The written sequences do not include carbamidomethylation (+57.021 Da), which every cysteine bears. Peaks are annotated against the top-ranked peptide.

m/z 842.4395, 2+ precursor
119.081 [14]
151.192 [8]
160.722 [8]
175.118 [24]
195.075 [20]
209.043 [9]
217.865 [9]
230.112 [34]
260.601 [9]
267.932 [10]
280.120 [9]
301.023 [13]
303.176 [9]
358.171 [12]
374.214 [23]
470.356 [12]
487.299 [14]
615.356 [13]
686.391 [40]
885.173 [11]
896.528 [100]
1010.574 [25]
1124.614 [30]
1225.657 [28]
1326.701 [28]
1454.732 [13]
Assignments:
| m/z | ion |
|---|---|
| 175.12 | y1 +R |
| 303.18 | y2 +Q |
| 374.21 | y3 +A |
| 487.30 | y4 +L |
| 615.36 | y5 +Q |
| 686.39 | y6 +A |
| 896.53 | y8 +PI |
| 1010.57 | y9 +N |
| 1124.61 | y10 +N |
| 1225.66 | y11 +T |
| 1326.70 | y12 +T |
| 230.11 | b2 +TQ |
| 358.17 | b3 +Q |
Top candidate: TQQTTNNPIAQLAQR
P(correct): 0.99
Mods: none; Monoisotopic mass: 1682.8700 Da; Precursor error: -3.3 ppm; Matched intensity: 73%; Cleavages seen: 12 of 14; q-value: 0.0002; Organism: Nitrospira moscoviensis; Neutral mass: 1682.864 Da; Order not fixed by the main ion series: T1-Q2, P8-I9

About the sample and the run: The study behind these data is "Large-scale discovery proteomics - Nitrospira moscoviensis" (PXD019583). Species of origin: Nitrospira moscoviensis. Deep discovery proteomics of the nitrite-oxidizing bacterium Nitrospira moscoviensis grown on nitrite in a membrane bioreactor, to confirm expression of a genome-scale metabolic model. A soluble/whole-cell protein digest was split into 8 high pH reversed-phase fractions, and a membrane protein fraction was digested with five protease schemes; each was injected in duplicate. Sample details: run type: fraction series; strain: M-1; genome: NZ_CP011801.1; material: cells; medium: NOB mineral salts medium with nitrite; setting: membrane bioreactor, steady state; extract: soluble protein fraction, high pH reversed-phase fractionated; fraction: high pH fraction 5. Digestion of the proteins employed trypsin. MS used: Q Exactive.